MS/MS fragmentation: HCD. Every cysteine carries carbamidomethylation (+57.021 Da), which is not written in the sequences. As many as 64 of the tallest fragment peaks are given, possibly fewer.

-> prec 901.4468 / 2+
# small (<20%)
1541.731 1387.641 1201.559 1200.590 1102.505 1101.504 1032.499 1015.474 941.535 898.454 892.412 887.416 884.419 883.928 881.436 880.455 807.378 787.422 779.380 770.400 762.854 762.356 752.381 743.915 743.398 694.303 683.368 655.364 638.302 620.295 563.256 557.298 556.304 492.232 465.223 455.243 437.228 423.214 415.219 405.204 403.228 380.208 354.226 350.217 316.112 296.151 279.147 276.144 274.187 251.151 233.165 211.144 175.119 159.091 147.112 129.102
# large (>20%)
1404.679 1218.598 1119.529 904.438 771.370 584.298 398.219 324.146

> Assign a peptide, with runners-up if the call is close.
FIHWVSQPLMCEVR
Assignment confidence: 0.99

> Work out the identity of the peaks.
159.091 Imm-W
175.119 y1
211.144 internal-PL
233.165 a2
251.151 internal-IH
274.187 y2
296.151 internal-HW-CO
324.146 internal-HW
380.208 b3-H2O
398.219 b3
403.228 y3
423.214 internal-HWV
437.228 internal-IHW
556.304 a4
563.256 y4
584.298 b4
683.368 b5
694.303 y5
752.381 b6-H2O
762.356 y12-H2O^2
762.854 y12-NH3^2
770.400 b6
771.370 y12^2
807.378 y6
880.455 b7-H2O
881.436 b7-NH3
887.416 y7-NH3
898.454 b7
904.438 y7
1015.474 y8-NH3
1032.499 y8
1101.504 y9-H2O
1102.505 y9-NH3
1119.529 y9
1200.590 y10-H2O
1201.559 y10-NH3
1218.598 y10
1387.641 y11-NH3
1404.679 y11
1541.731 y12

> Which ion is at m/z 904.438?
Ion: y7. m/z: 904.438. Corresponds to the last 7 residues (PLMCEVR), charge 1+.